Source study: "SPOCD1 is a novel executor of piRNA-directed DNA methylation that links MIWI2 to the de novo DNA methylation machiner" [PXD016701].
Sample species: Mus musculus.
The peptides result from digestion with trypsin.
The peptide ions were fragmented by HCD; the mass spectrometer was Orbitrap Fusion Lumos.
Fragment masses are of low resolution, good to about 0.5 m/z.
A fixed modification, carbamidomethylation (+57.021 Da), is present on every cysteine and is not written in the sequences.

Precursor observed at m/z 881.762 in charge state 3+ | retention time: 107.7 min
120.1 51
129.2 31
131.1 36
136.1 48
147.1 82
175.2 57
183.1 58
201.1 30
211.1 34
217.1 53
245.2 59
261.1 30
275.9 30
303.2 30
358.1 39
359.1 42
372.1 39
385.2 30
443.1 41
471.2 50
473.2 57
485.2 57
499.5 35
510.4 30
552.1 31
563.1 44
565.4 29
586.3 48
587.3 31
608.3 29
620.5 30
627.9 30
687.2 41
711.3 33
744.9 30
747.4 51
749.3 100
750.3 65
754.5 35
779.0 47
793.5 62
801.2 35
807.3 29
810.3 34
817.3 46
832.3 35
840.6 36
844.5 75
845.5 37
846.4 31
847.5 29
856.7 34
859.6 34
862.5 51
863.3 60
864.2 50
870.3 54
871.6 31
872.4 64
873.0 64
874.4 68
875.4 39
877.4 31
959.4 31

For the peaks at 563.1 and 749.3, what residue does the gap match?
The observed gap, 186.2, agrees with the residue mass of tryptophan (W), 186.1.

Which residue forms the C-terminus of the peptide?
Arginine, written R.

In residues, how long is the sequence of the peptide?
Residue count: 22.

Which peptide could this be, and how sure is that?
LPFLDSQTGVAQSNCYIWMEKR [99%]

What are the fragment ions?
y5	749.3
y12^2	793.5
a2	183.1
y1	175.2
y6	862.5
imm(F)	120.1
b4	471.2
imm(Y)	136.1
b5	586.3
y4	563.1
b3	358.1
b2	211.1
y14^2	871.6
b9	959.4
y2	303.2
b11^2	565.4

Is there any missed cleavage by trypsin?
1 skipped, after K21.

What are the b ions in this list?
b2, b3, b4, b5, b9 and b11.